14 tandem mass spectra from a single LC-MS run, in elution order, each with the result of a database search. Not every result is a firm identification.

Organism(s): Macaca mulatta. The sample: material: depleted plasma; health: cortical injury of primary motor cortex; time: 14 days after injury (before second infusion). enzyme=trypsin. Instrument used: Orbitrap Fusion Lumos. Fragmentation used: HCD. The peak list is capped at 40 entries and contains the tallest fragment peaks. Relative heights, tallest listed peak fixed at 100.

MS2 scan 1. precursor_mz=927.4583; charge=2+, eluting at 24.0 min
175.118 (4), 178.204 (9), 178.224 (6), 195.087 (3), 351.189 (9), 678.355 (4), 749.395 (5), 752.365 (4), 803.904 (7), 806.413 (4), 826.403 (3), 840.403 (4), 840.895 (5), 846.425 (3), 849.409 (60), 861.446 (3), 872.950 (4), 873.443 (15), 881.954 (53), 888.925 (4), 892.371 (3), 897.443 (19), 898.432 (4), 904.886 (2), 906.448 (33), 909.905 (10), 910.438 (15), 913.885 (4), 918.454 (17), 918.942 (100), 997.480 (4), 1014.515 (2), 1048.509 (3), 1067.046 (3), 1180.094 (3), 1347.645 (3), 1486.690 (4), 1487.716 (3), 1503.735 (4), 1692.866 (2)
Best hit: GHRPFHC(cam)RQPGSVYR
ID confidence: 90%
Chemical formula: C80H120N30O20S; Precursor error: +0.2 ppm
Peak labels: y1 = 175.118, b2 = 195.087, b3 = 351.189, y6 = 678.355, y12 2+ = 752.365, y7 = 806.413, b14 2+ = 840.403, prec-H2O 2+ = 918.454, prec-NH3 2+ = 918.942, y12-NH3 = 1486.690, y12 = 1503.735

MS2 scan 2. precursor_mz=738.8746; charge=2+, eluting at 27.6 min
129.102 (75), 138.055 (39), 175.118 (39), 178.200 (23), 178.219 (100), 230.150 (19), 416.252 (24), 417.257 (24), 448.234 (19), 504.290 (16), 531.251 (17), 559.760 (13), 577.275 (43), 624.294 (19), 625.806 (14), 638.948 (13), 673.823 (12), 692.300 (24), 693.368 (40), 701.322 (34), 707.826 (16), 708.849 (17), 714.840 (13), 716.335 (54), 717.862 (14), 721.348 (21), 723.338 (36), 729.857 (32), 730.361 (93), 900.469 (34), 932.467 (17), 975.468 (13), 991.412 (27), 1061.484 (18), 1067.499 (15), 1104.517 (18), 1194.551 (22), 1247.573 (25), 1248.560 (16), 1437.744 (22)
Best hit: LNKLC(cam)RDELC(cam)R
ID confidence: 90%
Chemical formula: C59H105N21O19S2; Precursor error: +0.6 ppm
Peak labels: y1 = 175.118, y3 = 448.234, y4 = 577.275, y10-NH3 2+ = 673.823, y5 = 692.300, prec-NH3 2+ = 730.361, b7 = 900.469, y7-NH3 = 991.412

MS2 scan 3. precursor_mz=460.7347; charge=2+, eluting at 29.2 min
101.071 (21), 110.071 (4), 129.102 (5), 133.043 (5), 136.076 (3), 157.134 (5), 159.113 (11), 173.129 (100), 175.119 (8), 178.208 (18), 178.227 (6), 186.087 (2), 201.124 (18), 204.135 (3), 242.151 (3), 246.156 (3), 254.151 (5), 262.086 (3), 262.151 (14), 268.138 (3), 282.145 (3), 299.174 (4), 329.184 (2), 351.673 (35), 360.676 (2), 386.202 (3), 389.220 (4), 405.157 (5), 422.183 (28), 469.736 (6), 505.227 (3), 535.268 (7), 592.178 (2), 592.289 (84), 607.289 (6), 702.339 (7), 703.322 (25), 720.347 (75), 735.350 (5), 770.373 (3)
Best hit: SLQGIC(cam)SR
ID confidence: 99%
Chemical formula: C36H65N13O13S; Precursor error: +0.3 ppm; From protein: Serpin family F member 2 (SERPINF2, F7BTD3)
Peak labels: imm. Q = 101.071, imm. C(cam) = 133.043, a2 = 173.129, y1 = 175.119, internal QG = 186.087, b2 = 201.124, internal LQ = 242.151, y2 = 262.151, y4 2+ = 268.138, internal LQG = 299.174, b3 = 329.184, y6-H2O 2+ = 351.673, y6 2+ = 360.676, b4 = 386.202, y3-NH3 = 405.157, y3 = 422.183, y4 = 535.268, y5 = 592.289, y6-H2O = 702.339, y6-NH3 = 703.322, y6 = 720.347

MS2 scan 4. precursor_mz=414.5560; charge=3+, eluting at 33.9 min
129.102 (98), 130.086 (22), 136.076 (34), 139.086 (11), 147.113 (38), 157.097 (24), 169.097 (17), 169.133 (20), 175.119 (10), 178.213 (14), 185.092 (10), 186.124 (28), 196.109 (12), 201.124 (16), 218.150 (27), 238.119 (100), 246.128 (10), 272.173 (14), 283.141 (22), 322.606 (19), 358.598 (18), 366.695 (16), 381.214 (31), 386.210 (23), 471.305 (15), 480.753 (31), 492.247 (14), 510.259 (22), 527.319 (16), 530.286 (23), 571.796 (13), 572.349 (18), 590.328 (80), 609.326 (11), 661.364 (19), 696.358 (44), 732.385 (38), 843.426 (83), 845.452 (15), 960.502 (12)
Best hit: VNGKFSVEYAK
ID confidence: 99%
Chemical formula: C57H88N14O17; Precursor error: +0.8 ppm
Peak labels: y1-H2O = 129.102, y1-NH3 = 130.086, imm. Y = 136.076, y1 = 147.113, a2 = 186.124, b2-H2O = 196.109, y2-NH3 = 201.124, y2 = 218.150, y3 = 381.214, y4-H2O = 492.247, y4 = 510.259, y10 2+ = 571.796, y5 = 609.326, y6 = 696.358, y7 = 843.426

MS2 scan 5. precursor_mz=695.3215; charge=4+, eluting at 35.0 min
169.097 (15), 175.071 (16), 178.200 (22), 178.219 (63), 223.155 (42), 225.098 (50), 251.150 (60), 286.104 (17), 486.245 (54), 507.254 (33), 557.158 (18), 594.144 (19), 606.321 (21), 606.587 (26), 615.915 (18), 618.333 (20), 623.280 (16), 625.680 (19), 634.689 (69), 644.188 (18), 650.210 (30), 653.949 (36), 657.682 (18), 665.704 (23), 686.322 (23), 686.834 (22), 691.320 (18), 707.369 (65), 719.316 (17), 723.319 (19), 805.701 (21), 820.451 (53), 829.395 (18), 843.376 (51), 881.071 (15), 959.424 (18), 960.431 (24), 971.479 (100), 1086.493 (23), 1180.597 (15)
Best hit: HLGGPC(cam)QAGAHC(cam)SAGHSC(cam)ILTVSGTSR
ID confidence: 90%
Chemical formula: C111H180N40O38S3; Precursor error: +0.9 ppm
Peak labels: a2 = 223.155, b2 = 251.150, y5 = 507.254, y6 = 606.321, b18 3+ = 615.915, y7 = 707.369, y8 = 820.451, y25 3+ = 843.376, y26 3+ = 881.071, b11 = 1086.493, y11 = 1180.597

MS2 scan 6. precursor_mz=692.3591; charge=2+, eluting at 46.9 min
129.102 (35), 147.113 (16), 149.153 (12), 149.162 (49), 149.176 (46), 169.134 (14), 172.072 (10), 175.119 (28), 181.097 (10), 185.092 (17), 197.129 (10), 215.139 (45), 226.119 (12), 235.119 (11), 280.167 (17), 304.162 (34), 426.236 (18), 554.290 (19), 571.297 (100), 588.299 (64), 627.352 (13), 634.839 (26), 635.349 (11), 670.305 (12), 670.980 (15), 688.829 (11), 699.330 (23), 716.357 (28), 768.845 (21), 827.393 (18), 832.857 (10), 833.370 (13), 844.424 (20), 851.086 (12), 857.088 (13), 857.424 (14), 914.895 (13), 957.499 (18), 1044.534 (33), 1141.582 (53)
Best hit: ELPSLQQPSEQK
ID confidence: 99%
Chemical formula: C59H98N16O22; Precursor error: -0.4 ppm; From protein: Extracellular matrix protein 1 (ECM1, A0A5K1UPK1)
Peak labels: y1-H2O = 129.102, y1 = 147.113, internal PS = 185.092, a2 = 215.139, internal QP = 226.119, internal PSLQ = 426.236, internal PSLQQ = 554.290, y10 2+ = 571.297, y5 = 588.299, y6-NH3 = 699.330, y6 = 716.357, y7-NH3 = 827.393, y7 = 844.424, y8 = 957.499, y9 = 1044.534, y10 = 1141.582

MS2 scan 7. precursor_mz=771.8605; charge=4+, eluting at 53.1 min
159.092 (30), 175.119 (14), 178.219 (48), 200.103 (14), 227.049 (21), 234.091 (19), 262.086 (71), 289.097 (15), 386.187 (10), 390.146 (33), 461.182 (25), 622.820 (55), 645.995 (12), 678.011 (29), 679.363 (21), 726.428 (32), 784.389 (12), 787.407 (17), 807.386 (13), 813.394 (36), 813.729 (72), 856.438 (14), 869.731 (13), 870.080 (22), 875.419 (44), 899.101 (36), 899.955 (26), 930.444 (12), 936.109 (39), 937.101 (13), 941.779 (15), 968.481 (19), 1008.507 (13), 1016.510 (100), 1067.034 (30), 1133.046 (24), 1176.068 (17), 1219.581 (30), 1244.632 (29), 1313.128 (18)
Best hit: TC(cam)QAWSSMTPHSHSRTPENYPNGGLIR
ID confidence: 90%
Chemical formula: C130H198N42O42S2; Precursor error: +1.3 ppm
Peak labels: imm. W = 159.092, y1 = 175.119, internal QA = 200.103, a2 = 234.091, b2 = 262.086, internal C(cam)Q = 289.097, b3 = 390.146, b4 = 461.182, y18 3+ = 678.011, y7 = 726.428, y21 3+ = 784.389, y14 2+ = 787.407, y22 3+ = 813.394, y22 3+ iso1 = 813.729, y23 3+ = 875.419, y24 3+ = 899.101, y25 3+ = 941.779, y18 2+ = 1016.510, y19 2+ = 1067.034, y21 2+ = 1176.068, y22 2+ = 1219.581

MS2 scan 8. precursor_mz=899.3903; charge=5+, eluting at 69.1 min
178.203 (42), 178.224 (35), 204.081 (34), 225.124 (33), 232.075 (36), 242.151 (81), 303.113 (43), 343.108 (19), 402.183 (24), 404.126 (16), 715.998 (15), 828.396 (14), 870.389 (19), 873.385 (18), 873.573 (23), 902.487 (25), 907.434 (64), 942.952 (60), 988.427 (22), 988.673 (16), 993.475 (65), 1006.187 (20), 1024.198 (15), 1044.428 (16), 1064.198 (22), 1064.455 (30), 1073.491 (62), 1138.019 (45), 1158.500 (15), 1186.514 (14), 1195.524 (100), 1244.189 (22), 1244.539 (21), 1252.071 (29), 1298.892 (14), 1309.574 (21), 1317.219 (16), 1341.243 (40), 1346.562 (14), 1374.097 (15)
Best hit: IQC(cam)AAGYEQSEHNVC(cam)QDIDEC(cam)TAGTHNC(cam)RADQVC(cam)INLR
ID confidence: 90%
Chemical formula: C178H282N60O67S5; Precursor error: +1.0 ppm
Peak labels: internal C(cam)A-CO = 204.081, b2-NH3 = 225.124, internal C(cam)A = 232.075, b2 = 242.151, internal C(cam)AA = 303.113, b3 = 402.183, internal C(cam)QD = 404.126, y18 3+ = 715.998, y13 2+ = 828.396, y22 3+ = 873.385, y7 = 902.487, y15 2+ = 907.434, y16 2+ = 942.952, y17 2+ = 993.475, y18 2+ = 1073.491, y19 2+ = 1138.019, y20-H2O 2+ = 1186.514, y20 2+ = 1195.524, y21 2+ = 1252.071, y22 2+ = 1309.574, y33 3+ = 1317.219

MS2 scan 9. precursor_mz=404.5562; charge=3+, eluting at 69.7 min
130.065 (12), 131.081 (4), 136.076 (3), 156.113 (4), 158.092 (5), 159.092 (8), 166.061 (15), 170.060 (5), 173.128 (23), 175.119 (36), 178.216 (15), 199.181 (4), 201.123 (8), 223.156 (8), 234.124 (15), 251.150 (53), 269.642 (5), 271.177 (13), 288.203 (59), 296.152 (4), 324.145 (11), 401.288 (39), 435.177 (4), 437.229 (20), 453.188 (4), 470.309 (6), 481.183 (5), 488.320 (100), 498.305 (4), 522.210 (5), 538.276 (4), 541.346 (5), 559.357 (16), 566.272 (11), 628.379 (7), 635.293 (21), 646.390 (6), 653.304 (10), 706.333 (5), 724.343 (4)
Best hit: IHWESASLLR
ID confidence: 99%
Chemical formula: C55H86N16O15; Precursor error: +0.8 ppm
Peak labels: y1-NH3 = 158.092, imm. W = 159.092, internal SL-CO = 173.128, y1 = 175.119, internal SL = 201.123, a2 = 223.156, b2 = 251.150, y2-NH3 = 271.177, y2 = 288.203, internal HW-CO = 296.152, internal HW = 324.145, y3 = 401.288, internal HWE-H2O = 435.177, b3 = 437.229, internal HWE = 453.188, y4-H2O = 470.309, y4 = 488.320, a4 = 538.276, y5-H2O = 541.346, y5 = 559.357, b4 = 566.272, y6-H2O = 628.379, b5-H2O = 635.293, y6 = 646.390, b5 = 653.304, b6-H2O = 706.333, b6 = 724.343

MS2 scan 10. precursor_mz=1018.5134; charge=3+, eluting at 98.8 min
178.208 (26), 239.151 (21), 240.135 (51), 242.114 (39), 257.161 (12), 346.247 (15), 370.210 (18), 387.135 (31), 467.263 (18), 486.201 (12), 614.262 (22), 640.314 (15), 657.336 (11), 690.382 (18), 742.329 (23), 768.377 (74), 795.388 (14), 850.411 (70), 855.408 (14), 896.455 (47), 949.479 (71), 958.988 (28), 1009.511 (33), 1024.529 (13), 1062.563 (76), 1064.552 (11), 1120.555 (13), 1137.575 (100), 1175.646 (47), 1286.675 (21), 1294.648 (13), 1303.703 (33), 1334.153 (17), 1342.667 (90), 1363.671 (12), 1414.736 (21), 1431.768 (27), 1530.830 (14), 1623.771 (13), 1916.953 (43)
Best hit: (ac)-AQKPPAC(cam)TLQPEC(cam)VQQLLVC(cam)SQEAKK
ID confidence: 99%
Chemical formula: C129H217N37O42S3; Precursor error: +1.3 ppm
Peak labels: b2 = 242.114, internal QK = 257.161, y3 = 346.247, b3 = 370.210, internal PEC(cam) = 387.135, b4 = 467.263, internal PEC(cam)V = 486.201, internal PEC(cam)VQ = 614.262, internal PPAC(cam)TL = 640.314, y6 = 690.382, b7 = 795.388, y7 = 850.411, y8 = 949.479, y16 2+ = 958.988, b9 = 1009.511, y9 = 1062.563, b10-NH3 = 1120.555, b10 = 1137.575, y10 = 1175.646, y11-NH3 = 1286.675, y11 = 1303.703, y23-NH3 2+ = 1334.153, y23 2+ = 1342.667, b12 = 1363.671, y12-NH3 = 1414.736, y12 = 1431.768, y13 = 1530.830, y16 = 1916.953

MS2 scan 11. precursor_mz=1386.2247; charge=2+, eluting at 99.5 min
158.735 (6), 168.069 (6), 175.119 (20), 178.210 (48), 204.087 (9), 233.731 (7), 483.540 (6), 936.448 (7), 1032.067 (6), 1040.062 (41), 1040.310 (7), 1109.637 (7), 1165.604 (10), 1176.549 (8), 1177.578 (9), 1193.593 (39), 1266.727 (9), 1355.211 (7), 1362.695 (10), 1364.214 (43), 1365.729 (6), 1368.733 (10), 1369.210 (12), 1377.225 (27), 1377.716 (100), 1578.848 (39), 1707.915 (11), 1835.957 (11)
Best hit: YLTWESRKEPSQGTTTFAVTSILR
ID confidence: 90%
Chemical formula: C124H195N33O39; Precursor error: +2.1 ppm
Peak labels: y1 = 175.119, b7 = 936.448, y19 2+ = 1040.062, a9 = 1165.604, b9-NH3 = 1176.549, b21-NH3 2+ = 1177.578, b9 = 1193.593, y12 = 1266.727, prec-H2O 2+ = 1377.225, prec-NH3 2+ = 1377.716, y15 = 1578.848, y16 = 1707.915, y17 = 1835.957

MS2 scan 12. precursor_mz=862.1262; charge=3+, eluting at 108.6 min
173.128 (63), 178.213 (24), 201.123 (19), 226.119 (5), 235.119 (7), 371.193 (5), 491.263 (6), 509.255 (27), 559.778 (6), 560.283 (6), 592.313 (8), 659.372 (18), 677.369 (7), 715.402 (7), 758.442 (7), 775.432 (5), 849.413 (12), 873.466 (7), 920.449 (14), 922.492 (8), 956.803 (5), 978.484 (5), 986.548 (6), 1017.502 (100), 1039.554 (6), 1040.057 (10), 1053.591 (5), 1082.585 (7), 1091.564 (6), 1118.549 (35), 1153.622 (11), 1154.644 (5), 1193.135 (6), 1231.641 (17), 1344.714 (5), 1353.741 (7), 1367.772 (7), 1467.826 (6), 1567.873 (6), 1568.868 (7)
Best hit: SISTSLEHKVSALLTPAEQTGTWK
ID confidence: 90%
Chemical formula: C114H186N30O38; Precursor error: +0.9 ppm
Peak labels: a2 = 173.128, b2 = 201.123, b4-H2O = 371.193, y4 = 491.263, y9 2+ = 509.255, y10 2+ = 559.778, y10 2+ iso1 = 560.283, y5 = 592.313, b13 2+ = 677.369, b15-H2O 2+ = 775.432, y7 = 849.413, y8 = 920.449, y9 = 1017.502, b10 = 1082.585, y10 = 1118.549, y11 = 1231.641, y12 = 1344.714, b13 = 1353.741, b15 = 1567.873, b15 iso1 = 1568.868
Probably mixed in: KKTDELPQLVTLPHPNLHGPEILDVPSTVQK/4 at m/z 861.73, with y6 = 659.372, b6 = 715.402, y7 = 758.442, y8 = 873.466, y9 = 986.548, b9 = 1053.591

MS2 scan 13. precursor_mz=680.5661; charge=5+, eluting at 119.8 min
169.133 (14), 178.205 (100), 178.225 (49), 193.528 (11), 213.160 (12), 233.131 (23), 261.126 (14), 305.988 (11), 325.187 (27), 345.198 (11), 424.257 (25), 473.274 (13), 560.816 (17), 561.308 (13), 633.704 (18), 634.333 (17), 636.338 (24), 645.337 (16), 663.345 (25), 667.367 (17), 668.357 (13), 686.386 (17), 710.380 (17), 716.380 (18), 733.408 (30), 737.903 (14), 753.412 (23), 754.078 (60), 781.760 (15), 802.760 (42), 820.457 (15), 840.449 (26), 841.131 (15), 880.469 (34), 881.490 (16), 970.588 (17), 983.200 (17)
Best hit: FNKPFVFLMIEQNTKSPLFM(ox)GKVVNPTQK
ID confidence: 75%
Lower-ranked matches: FNKPFVFLM(ox)IEQNTKSPLFMGKVVNPTQK, 10%
Peak labels (top candidate): y4 = 473.274, b5 = 634.333, y6 = 686.386, b6-NH3 = 716.380, b6 = 733.408, y13 2+ = 737.903, y21 3+ = 802.760, y22 3+ = 840.449, b7 = 880.469

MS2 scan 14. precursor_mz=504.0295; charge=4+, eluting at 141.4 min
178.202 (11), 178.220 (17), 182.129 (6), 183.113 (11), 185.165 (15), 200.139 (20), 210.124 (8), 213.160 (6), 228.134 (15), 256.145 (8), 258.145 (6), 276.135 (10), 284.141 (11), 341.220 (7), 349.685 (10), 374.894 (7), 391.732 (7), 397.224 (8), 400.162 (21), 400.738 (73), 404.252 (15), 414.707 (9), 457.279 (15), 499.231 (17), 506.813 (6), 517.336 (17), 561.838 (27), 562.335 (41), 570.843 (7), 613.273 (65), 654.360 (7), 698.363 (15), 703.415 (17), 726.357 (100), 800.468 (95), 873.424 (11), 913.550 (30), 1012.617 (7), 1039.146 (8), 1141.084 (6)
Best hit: DFHVNLFQVLPWLKEK
ID confidence: 99%
Chemical formula: C98H145N23O23; Precursor error: +0.3 ppm
Peak labels: internal VL-CO = 185.165, internal NL-CO = 200.139, internal VL = 213.160, internal NL = 228.134, internal PW-CO = 256.145, y2-H2O = 258.145, internal FQ = 276.135, internal PW = 284.141, internal QVL = 341.220, y6-H2O 2+ = 391.732, internal LPW = 397.224, b3 = 400.162, y6 2+ = 400.738, y3 = 404.252, y7 2+ = 457.279, b4 = 499.231, y8 2+ = 506.813, y4 = 517.336, y9-H2O 2+ = 561.838, y9-NH3 2+ = 562.335, y9 2+ = 570.843, b5 = 613.273, internal PWLKE = 654.360, a6 = 698.363, y5 = 703.415, b6 = 726.357, y6 = 800.468, b7 = 873.424, y7 = 913.550, y8 = 1012.617